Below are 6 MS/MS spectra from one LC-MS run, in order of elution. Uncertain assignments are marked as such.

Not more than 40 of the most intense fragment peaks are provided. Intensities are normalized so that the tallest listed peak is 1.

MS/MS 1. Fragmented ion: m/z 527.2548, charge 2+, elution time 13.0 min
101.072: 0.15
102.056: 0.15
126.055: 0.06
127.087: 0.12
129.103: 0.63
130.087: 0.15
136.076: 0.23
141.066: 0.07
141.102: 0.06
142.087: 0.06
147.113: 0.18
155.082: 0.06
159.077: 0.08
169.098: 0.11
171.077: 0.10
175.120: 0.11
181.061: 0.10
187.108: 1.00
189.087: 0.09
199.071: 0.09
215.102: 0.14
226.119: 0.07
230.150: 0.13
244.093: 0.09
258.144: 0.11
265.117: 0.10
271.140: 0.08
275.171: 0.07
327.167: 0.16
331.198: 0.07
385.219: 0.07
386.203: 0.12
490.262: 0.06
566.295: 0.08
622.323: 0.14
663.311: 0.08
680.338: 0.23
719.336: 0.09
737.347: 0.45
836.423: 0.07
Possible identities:
1) ESGVNYQQK via the M+1 peak | 0.99
Fragment matches:
- imm Q, 101.072
- a1, 102.056
- y1-H2O, 129.103
- y1-NH3, 130.087
- imm Y, 136.076
- y1, 147.113
- a2, 189.087
- b2-H2O, 199.071
- y2-NH3, 258.144
- internal GVN, 271.140
- y2, 275.171
- y3-H2O, 385.219
- y3-NH3, 386.203
- y4, 566.295
- y5-NH3, 663.311
- y5, 680.338
- y7, 836.423

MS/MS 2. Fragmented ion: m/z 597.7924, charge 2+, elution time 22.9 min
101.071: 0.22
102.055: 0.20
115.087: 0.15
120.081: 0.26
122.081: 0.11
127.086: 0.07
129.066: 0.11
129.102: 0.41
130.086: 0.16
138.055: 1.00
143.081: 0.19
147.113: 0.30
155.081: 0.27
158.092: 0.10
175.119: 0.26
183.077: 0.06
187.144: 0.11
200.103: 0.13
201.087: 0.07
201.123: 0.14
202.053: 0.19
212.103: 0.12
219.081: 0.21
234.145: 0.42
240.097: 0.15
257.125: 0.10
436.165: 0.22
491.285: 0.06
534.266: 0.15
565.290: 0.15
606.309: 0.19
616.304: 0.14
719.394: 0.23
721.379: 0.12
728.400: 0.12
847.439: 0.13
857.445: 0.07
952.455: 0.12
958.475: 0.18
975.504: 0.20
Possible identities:
1) AM(+15.99)QQLDSAVSK via the M+1 peak | 0.90
Fragment matches:
- imm Q, 101.071
- y1-H2O, 129.102
- y1-NH3, 130.086
- y1, 147.113
- b2-CH4SO, 155.081
- b2, 219.081
- y2, 234.145
- y5, 491.285
- y6, 606.309
- y7, 719.394
- y8, 847.439
- y9-NH3, 958.475
- y9, 975.504

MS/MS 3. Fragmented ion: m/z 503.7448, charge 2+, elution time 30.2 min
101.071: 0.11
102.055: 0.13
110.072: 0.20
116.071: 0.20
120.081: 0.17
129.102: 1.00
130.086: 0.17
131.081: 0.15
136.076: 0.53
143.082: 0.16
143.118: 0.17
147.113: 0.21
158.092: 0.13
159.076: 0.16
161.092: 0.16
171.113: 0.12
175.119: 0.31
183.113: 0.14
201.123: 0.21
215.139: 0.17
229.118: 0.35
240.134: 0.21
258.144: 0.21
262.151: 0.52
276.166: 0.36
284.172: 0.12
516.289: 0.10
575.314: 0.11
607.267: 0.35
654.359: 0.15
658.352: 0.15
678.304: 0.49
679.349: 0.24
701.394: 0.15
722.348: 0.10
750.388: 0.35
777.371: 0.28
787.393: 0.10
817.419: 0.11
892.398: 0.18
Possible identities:
1) LDVATEDSR via the M+1 peak | 0.99
Fragment matches:
- imm E, 102.055
- y1-NH3, 158.092
- y1, 175.119
- a2, 201.123
- b2, 229.118
- y2, 262.151
- y5, 607.267
- y6, 678.304
- y7, 777.371
- y8, 892.398

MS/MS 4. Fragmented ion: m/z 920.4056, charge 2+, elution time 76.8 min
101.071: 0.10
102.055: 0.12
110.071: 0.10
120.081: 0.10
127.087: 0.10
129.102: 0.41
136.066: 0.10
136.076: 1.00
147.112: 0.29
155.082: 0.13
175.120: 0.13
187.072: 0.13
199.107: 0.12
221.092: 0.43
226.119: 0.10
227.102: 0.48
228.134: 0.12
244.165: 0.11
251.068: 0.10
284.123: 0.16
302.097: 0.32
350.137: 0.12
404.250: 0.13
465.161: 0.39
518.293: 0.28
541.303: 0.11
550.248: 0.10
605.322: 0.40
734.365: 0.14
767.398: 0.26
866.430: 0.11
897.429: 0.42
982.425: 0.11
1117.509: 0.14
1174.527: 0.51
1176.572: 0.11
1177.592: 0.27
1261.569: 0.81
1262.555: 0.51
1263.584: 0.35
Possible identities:
1) YGEDLSGGYYESGGSGLK via the M+1 peak | 0.99
Fragment matches:
- imm E, 102.055
- y1-H2O, 129.102
- imm Y, 136.076
- y1, 147.112
- internal GE, 187.072
- b2, 221.092
- internal GED, 302.097
- b3, 350.137
- y4, 404.250
- b4, 465.161
- y6, 518.293
- y11-H2O 2+, 550.248
- y7, 605.322
- y8, 734.365
- y9, 897.429
- y11, 1117.509
- y12, 1174.527
- y13, 1261.569

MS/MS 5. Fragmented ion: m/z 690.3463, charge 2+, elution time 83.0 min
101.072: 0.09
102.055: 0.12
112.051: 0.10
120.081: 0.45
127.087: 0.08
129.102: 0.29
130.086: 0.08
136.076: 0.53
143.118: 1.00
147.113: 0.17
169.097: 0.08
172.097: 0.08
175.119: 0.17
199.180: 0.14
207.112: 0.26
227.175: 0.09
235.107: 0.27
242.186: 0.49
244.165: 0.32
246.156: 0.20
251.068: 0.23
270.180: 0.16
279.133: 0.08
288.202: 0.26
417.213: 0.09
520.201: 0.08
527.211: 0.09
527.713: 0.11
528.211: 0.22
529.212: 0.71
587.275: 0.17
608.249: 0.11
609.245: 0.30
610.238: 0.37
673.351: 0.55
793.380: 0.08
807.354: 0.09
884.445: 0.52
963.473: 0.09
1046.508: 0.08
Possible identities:
1) (+57.02)-IVM(+15.99)GLYGDDVPK | 0.40
2) anything else | 0.60
Fragment matches:
- y1-H2O, 129.102
- y1-NH3, 130.086
- imm Y, 136.076
- a1, 143.118
- y1, 147.113
- a2, 242.186
- y2, 244.165
- b2, 270.180
- b3, 417.213
- y7, 793.380
- y9, 963.473
- y10-CH4SO, 1046.508

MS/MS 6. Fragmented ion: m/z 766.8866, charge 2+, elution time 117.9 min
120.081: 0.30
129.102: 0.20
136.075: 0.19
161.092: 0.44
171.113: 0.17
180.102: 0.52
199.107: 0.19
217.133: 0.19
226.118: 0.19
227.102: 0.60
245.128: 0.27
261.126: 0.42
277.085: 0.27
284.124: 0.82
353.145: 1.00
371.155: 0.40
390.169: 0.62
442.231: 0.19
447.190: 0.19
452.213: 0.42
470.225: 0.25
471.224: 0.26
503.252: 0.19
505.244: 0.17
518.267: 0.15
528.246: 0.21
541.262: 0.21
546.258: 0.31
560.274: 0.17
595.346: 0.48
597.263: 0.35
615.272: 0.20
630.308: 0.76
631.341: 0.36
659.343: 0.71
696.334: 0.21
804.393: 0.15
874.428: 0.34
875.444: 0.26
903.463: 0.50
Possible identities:
1) LM(+15.99)ELGVPFPEGSVAA | 0.99
Fragment matches:
- imm F, 120.081
- y2, 161.092
- b2, 261.126
- internal PEG, 284.124
- internal PEGS, 371.155
- b3, 390.169
- internal M(+15.99)ELG, 447.190
- internal PEGSV, 470.225
- internal PFPE, 471.224
- b4, 503.252
- internal PFPEG, 528.246
- internal PEGSVA, 541.262
- b5, 560.274
- b6-CH4SO, 595.346
- y7, 630.308
- b6, 659.343
- y9, 874.428
- b8, 903.463

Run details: The sample material stems from Chlorella vulgaris. Pellets bead-homogenised in TRIS/NaCl/TCEP buffer with CHAPS rinse; acetone precipitation, TCEP reduction, iodoacetamide alkylation, trypsin digestion, C18 stage-tip desalting; nano-LC reversed-phase C18 245 min gradient on Q Exactive, DDA Top10 HCD, label-free. The sample: material: whole cells; treatment: spark discharge; extract: pellet; time: directly processed. Proteolysis was carried out with trypsin. The instrument was Q Exactive, and the fragmentation method was HCD.